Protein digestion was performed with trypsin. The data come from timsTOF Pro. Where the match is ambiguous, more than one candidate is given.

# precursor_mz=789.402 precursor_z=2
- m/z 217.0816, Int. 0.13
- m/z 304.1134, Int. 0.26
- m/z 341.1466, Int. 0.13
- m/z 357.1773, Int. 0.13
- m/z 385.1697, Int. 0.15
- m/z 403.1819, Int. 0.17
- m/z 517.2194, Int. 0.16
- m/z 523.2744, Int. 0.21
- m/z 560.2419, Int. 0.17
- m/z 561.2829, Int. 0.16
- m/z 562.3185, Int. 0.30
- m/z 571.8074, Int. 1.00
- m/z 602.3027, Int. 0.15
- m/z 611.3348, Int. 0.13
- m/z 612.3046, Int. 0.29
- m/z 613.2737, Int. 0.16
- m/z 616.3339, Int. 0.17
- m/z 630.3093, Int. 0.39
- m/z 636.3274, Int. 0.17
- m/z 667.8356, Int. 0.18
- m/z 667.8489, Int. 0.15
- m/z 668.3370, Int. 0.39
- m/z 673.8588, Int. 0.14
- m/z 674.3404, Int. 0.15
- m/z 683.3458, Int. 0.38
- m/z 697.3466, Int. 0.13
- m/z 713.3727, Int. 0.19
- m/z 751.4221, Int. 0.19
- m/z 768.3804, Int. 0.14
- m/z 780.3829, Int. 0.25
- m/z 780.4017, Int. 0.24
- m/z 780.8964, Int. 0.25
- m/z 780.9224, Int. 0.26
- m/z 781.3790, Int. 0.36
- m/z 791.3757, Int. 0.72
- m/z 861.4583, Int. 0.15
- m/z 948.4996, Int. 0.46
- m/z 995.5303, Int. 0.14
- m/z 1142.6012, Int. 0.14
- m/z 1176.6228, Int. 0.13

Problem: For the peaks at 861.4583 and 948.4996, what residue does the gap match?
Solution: The spacing of 87.0413 matches serine (S), whose residue mass is 87.0320.

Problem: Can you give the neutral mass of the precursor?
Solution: The expression (m/z − 1.00728) × 2 evaluates to 1576.789 Da.

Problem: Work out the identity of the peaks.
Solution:
m/z 217.0816: b2
m/z 304.1134: b3
m/z 385.1697: b4-H2O
m/z 403.1819: b4
m/z 517.2194: b5
m/z 562.3185: y5
m/z 616.3339: y6-NH3
m/z 630.3093: b6
m/z 780.4017: p-H2O^2
m/z 780.8964: p-NH3^2
m/z 861.4583: y8
m/z 948.4996: y9

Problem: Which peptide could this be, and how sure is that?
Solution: TDSVNLSDLALNTSK (0.99)

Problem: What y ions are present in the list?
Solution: y5, y8 and y9.

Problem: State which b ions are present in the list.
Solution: b2, b3, b4, b5 and b6.

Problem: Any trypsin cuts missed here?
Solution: It has none.

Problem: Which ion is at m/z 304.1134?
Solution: For m/z 304.1134, the assignment is b3: the first 3 residues (TDS), charge 1+.